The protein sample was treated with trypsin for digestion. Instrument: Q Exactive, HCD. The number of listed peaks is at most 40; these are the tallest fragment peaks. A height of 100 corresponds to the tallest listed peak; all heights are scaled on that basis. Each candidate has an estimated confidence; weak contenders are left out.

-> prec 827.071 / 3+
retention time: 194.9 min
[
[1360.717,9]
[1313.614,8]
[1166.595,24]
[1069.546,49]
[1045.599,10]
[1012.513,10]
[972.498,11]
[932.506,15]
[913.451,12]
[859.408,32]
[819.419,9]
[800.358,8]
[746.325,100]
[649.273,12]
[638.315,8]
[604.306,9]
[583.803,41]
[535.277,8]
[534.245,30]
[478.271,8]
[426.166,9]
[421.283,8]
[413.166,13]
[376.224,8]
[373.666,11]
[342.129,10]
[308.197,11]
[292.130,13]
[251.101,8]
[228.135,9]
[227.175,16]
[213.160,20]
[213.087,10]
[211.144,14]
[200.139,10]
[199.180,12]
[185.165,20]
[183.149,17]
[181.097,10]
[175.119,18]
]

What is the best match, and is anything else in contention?
IVYFDFQVGDEPPILPDMNNR, confident

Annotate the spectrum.
mz,ion
175.12,y1
183.15,internal PI-CO
185.17,a2
199.18,internal IL-CO
200.14,internal QV-CO
211.14,internal PI
213.09,internal PD
213.16,b2
227.18,internal IL
228.14,internal QV
308.20,internal PPI
342.13,internal DEP
373.67,y6^2+
376.22,b3
421.28,internal PPIL
426.17,internal YFD
534.25,y4
535.28,y9^2+
583.80,y10^2+
638.32,b5
649.27,y5
746.33,y6
859.41,y7
913.45,b7
972.50,y8
1012.51,b8
1166.60,y10
1313.61,b11

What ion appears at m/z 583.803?
m/z 583.803 is labelled y10^2+, which refers to the last 10 residues (PPILPDMNNR), charge 2+.

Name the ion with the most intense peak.
The ion y6 accounts for m/z 746.325: the last 6 residues (PDMNNR), charge 1+.